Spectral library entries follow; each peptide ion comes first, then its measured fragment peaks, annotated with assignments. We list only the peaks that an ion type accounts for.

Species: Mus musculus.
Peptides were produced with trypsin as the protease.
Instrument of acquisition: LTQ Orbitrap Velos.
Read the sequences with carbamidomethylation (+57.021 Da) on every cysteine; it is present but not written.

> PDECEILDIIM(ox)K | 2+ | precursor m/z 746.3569
(129.102 40) = y1-H2O
(130.086 17) = y1-NH3
(133.043 13) = immonium C(cam)
(147.113 23) = y1
(185.092 64) = a2
(201.123 6) = LD-CO internal
(213.087 100) = b2
(217.082 6) = DE-CO internal
(227.175 6) = IL internal
(229.118 16) = LD internal
(230.150 48) = y2-CH4SO
(245.077 12) = DE internal
(261.127 9) = IM(ox) internal
(262.086 7) = EC-CO internal
(272.070 13) = EC-H2O internal
(276.137 13) = y2-H2O
(290.080 37) = EC internal
(294.148 81) = y2
(314.134 10) = a3
(342.129 61) = b3
(342.202 39) = ILD internal
(343.233 24) = y3-CH4SO
(401.112 12) = ECE-H2O internal
(403.165 21) = CEI internal
(405.107 13) = DEC internal
(407.232 28) = y3
(419.123 11) = ECE internal
(455.286 13) = ILDI internal
(456.320 16) = y4-CH4SO
(471.245 13) = EILD internal
(474.165 11) = a4
(502.160 27) = b4
(520.315 11) = y4
(532.208 6) = ECEI internal
(534.150 17) = DECE internal
(571.345 15) = y5-CH4SO
(603.208 12) = a5
(613.196 9) = b5-H2O
(631.206 53) = b5
(635.342 11) = y5
(684.428 19) = y6-CH4SO
(716.292 10) = a6
(744.285 30) = b6
(748.427 10) = y6
(797.514 9) = y7-CH4SO
(857.365 8) = b7
(954.384 6) = b8-H2O
(972.397 36) = b8
How sure: 0.99

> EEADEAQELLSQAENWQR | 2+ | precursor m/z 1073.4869
(102.055 12) = a1
(159.091 6) = immonium W
(175.119 47) = y1
(183.076 11) = EA-H2O internal
(187.071 24) = AD internal
(200.103 15) = AQ internal
(201.087 17) = EA internal
(217.082 6) = DE-CO internal
(231.098 20) = a2
(241.082 39) = b2-H2O
(245.077 37) = DE internal
(258.108 23) = QE internal
(259.093 32) = b2
(286.151 13) = y2-NH3
(298.102 17) = EAD-H2O internal
(303.178 20) = y2
(312.119 29) = b3-H2O
(316.114 47) = EAD internal
(329.146 18) = EAQ internal
(330.129 11) = b3
(371.194 7) = QEL internal
(387.151 12) = ADEA internal
(427.146 37) = b4-H2O
(472.233 6) = y3-NH3
(489.257 18) = y3
(556.190 19) = b5-H2O
(574.199 8) = b5
(586.274 12) = y4-NH3
(603.300 41) = y4
(627.223 12) = b6-H2O
(645.235 7) = b6
(732.341 17) = y5
(803.379 39) = y6
(884.320 7) = b8-H2O
(902.338 6) = b8
(914.409 11) = y7-NH3
(931.441 26) = y7
(1001.446 7) = y8-NH3
(1018.470 100) = y8
(1131.553 76) = y9
(1244.636 52) = y10
(1355.662 7) = y11-H2O
(1373.681 40) = y11
(1484.723 12) = y12-NH3
(1501.737 25) = y12
(1572.780 18) = y13
How sure: 0.99